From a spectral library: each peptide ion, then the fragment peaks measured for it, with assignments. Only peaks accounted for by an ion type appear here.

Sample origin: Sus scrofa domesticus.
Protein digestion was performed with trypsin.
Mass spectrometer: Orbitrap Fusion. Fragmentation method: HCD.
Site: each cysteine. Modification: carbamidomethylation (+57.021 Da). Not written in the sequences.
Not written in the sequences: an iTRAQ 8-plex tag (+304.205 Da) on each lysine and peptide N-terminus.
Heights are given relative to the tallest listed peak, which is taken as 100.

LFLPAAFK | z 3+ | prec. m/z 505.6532
290.148 3 internal AAF
299.693 4 y2++
390.295 13 a1
418.291 100 b1
451.314 61 y1
537.365 24 a2
565.359 92 b2
598.381 34 y2
650.452 9 a3
669.419 23 y3
678.443 49 b3
740.457 13 y4
837.507 10 y5
846.532 5 b5
Est. probability: 99%

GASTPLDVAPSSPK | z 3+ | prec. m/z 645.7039
254.114 19 internal PSS-H2O
272.124 7 internal PSS
274.687 24 y2++
309.196 10 y3-H2O++
326.172 83 internal PLD
362.230 18 b1
405.274 10 a2
410.251 11 y5++
433.266 27 b2
451.314 65 y1
502.288 10 b3-H2O
520.300 23 b3
548.368 98 y2
593.353 11 a4
603.337 44 b4-H2O
621.347 83 b4
635.401 16 y3
722.433 20 y4
819.484 60 y5
831.484 10 b6
890.522 7 y6
946.511 100 b7
1045.577 14 b8
1116.615 11 b9
Est. probability: 99%

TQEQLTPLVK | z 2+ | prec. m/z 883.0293
310.212 7 internal PLV
312.189 4 internal LTP
406.255 28 b1
451.314 100 y1
506.319 5 a2
516.306 10 b2-H2O
534.315 29 b2
550.382 23 y2
635.362 13 a3
645.340 4 b3-H2O
663.357 43 b3
760.520 73 y4
763.418 12 a4
773.406 7 b4-H2O
791.416 66 b4
861.573 20 y5
874.044 7 precursor-H2O++
874.524 8 precursor-NH3++
876.508 14 a5
886.490 8 b5-H2O
887.481 6 b5-NH3
904.501 50 b5
974.651 6 y6
977.554 8 a6
987.537 42 b6-H2O
1005.551 44 b6
1198.648 4 b8-NH3
1215.691 14 b8
1314.759 11 b9
Est. probability: 99%

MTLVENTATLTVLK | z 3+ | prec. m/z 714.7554
436.246 20 b1
451.314 100 y1
537.297 19 b2
564.398 77 y2
632.373 9 b3-H2O
650.382 36 b3
663.469 14 y3
749.449 46 b4
764.519 23 y4
878.486 42 b5
992.532 22 b6
1093.577 12 b7
1164.616 9 b8
1247.651 9 b9-H2O
Est. probability: 99%

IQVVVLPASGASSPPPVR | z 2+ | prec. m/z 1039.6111
169.097 2 internal PA
175.119 17 y1
183.149 3 internal LP-CO
195.113 3 internal PP
197.129 3 internal PV
211.144 3 internal LP
228.135 2 internal QV
327.203 5 internal QVV
354.212 6 y3-NH3
371.240 2 y3
390.297 21 a1
391.234 4 internal PPPV
418.292 100 b1
425.230 3 y9-H2O++
451.264 7 y4-NH3
468.292 6 y4
518.355 10 a2
546.351 84 b2
548.318 30 y5-NH3
565.347 32 y5
617.426 15 a3
645.419 67 b3
652.377 5 y6
739.415 3 y7
744.488 57 b4
815.564 4 a5
843.556 47 b5
867.464 5 y9
954.509 6 y10
956.646 23 b6
1025.540 5 y11
1104.585 4 y12-H2O
1105.579 6 y12-NH3
1122.590 95 y12
1235.672 32 y13
1334.743 34 y14
1433.810 28 y15
1532.879 18 y16
1660.940 26 y17
Est. probability: 99%